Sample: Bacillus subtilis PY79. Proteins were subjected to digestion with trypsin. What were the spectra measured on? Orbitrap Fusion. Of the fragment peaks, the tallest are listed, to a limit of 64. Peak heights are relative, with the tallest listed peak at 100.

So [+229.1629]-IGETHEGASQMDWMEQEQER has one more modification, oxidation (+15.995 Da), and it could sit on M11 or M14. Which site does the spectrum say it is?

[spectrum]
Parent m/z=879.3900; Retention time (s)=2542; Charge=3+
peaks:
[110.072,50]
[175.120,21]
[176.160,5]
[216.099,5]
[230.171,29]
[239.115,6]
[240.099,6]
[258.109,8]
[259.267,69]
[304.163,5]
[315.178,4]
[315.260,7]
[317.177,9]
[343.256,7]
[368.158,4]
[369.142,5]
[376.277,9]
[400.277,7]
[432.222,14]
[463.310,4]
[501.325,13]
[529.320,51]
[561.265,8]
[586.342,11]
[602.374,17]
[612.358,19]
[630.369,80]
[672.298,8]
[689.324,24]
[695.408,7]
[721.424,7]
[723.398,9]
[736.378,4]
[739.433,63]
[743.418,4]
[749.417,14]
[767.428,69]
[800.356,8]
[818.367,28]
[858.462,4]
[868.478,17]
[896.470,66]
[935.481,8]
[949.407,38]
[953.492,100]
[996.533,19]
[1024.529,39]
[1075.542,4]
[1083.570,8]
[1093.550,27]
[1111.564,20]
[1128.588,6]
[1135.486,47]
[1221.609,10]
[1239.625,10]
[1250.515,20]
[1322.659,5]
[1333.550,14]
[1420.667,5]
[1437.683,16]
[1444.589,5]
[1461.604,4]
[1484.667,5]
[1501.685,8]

With the modification at M11, the peptide reads [+229.1629]-IGETHEGASQM[+15.9949]DWMEQEQER. Judged by y7 at 949.407, y8 at 1135.486 and y9 at 1250.515, the fit is to M11 and not to M14.

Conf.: near certain
Labelled peaks: y1 +R 175.120, y2 +E 304.163, y3 +Q 432.222, y4 +E 561.265, y5 +Q 689.324, y6 +E 818.367, y7 +M 949.407, y8 +W 1135.486, y9 +D 1250.515, b1 +[+229.1629]-I 343.256, b2 +G 400.277, b3 +E 529.320, b4 +T 630.369, b5 +H 767.428, b6 +E 896.470, b7 +G 953.492, b8 +A 1024.529, b9 +S 1111.564, b10 +Q 1239.625, b12 +M[+15.9949]D 1501.685, y5-NH3 672.298, y6-H2O 800.356, y10-CH4SO 1333.550, y11-CH4SO 1461.604, b4-H2O 612.358, b5-H2O 749.417, b7-H2O 935.481, b9-H2O 1093.550, b10-H2O 1221.609, b11-CH4SO 1322.659, b12-CH4SO 1437.683, b12-NH3 1484.667, a1 315.260, a3 501.325, a4 602.374, a5 739.433, a6 868.478, a8 996.533, a9 1083.570, int. SQ 216.099, int. TH 239.115, int. EQ-H2O 240.099, int. EQ 258.109, int. ETH 368.158, immonium H 110.072, whole tag 230.171